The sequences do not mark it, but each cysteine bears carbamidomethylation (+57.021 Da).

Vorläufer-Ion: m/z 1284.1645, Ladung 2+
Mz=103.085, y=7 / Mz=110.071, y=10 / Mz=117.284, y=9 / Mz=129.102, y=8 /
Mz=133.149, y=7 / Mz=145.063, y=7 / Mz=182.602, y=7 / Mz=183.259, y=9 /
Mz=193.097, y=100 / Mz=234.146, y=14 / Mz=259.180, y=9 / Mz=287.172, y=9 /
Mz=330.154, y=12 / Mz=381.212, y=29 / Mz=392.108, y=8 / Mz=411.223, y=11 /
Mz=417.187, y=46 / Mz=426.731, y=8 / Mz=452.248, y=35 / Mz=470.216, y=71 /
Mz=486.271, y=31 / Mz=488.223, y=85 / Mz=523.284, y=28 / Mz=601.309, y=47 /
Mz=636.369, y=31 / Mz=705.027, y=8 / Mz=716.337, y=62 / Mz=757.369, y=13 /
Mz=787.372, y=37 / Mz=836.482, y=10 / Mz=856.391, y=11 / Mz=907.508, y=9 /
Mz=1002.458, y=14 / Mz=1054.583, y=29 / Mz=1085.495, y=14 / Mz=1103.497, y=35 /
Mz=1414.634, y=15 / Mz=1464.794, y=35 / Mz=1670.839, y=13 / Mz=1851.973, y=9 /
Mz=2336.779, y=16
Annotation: no assignments
Candidate: unidentified
Observed mass: 2566.314 Da

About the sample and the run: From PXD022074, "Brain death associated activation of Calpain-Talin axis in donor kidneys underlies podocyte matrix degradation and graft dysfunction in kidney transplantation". Sample origin: Homo sapiens. Experimental condition: run type: fraction series; material: kidney cortex biopsy, pooled; fraction: gel slice 18. The digestion used trypsin. For these measurements the instrument was Q Exactive HF.